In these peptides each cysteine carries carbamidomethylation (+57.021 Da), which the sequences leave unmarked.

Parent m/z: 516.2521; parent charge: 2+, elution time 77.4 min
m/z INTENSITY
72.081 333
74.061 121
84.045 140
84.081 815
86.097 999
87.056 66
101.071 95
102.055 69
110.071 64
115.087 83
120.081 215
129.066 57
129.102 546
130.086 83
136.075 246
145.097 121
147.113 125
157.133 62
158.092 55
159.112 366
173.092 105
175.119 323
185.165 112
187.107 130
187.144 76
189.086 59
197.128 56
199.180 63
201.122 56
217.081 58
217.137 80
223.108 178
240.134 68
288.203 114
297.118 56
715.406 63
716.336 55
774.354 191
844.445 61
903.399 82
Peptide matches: {"KESYWYR": 0.90}
Modified residues: none; Formula: C49H66N12O13; Monoisotopic mass: 1030.4872 Da; Mass error: +2.3 ppm; Measured neutral mass: 1030.490 Da; Order taken from the database: S3-Y6
Marked peaks: 84.08 = K-NH3 immonium; 175.12 = y1; 136.08 = Y immonium; 774.35 = y5; 84.05 = E-H2O immonium; 903.40 = y6; 102.06 = E immonium; 240.13 = b2-H2O; 158.09 = y1-NH3

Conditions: Sample species: Phormidium sp. OSCR. Conditions of this sample: material: cell pellet; treatment: 13C-bicarbonate (2% 13C); setting: stirred photobioreactor, 16:8 h light:dark. For digestion, trypsin was used. Recorded with HCD fragmentation (instrument: Q Exactive).